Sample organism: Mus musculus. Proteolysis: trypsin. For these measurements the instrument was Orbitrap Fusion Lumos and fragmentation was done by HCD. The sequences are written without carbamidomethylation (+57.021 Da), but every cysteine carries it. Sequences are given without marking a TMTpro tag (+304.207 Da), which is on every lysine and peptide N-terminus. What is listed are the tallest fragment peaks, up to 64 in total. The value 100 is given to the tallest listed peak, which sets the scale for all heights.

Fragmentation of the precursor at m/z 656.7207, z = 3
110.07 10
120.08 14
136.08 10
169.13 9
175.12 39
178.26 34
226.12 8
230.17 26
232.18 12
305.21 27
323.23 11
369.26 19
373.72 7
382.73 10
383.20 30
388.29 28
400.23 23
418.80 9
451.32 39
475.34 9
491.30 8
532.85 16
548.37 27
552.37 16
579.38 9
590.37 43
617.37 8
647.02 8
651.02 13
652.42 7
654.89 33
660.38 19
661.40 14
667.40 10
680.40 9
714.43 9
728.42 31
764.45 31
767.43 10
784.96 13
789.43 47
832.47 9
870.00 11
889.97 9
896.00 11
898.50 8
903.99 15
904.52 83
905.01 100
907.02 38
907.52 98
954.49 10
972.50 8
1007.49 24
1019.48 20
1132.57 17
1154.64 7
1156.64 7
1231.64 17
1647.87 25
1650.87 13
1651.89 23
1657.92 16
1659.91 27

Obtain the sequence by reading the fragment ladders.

From precursor m/z 656.7207 and charge 3+, the neutral mass comes to 1967.140 Da.

y fragments, read from the C-terminus, starting with one water and one proton (19.018):
y1 175.12: +156.10 = R
y3 400.23: +225.11 = tentatively P + Q, order unknown
y5 660.38: +260.15 = tentatively F + L/I, order unknown
y6 789.43: +129.05 = E
y8 1019.48: +230.05 = maybe D + D
y9 1132.57: +113.09 = L/I
y10 1231.64: +99.07 = V
Interval from the last y ion to the full peptide (MH+): 736.51 = K(+304.21) with the terminal +304.21

These singly charged ions give only part of the sequence: KVL[230.05 Da]E[260.15 Da][225.11 Da]R. Mass does not tell L from I, so L stands for either.

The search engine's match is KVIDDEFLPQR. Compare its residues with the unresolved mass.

230.05 = DD (calculated 230.054)
260.15 = FL (calculated 260.152)
225.11 = PQ (calculated 225.111)
The whole peptide comes to 1967.134 Da, against 1967.140 measured.

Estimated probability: 99%
Peak annotations: 120.08 [immonium F] | 175.12 [y1] | 305.21 [intact tag] | 369.26 [b1++] | 383.20 [y3-NH3] | 400.23 [y3] | 418.80 [b2++] | 475.34 [b3++] | 532.85 [b4++] | 590.37 [b5++] | 654.89 [b6++] | 660.38 [y5] | 728.42 [b7++] | 784.96 [b8++] | 789.43 [y6] | 1019.48 [y8] | 1132.57 [y9] | 1231.64 [y10]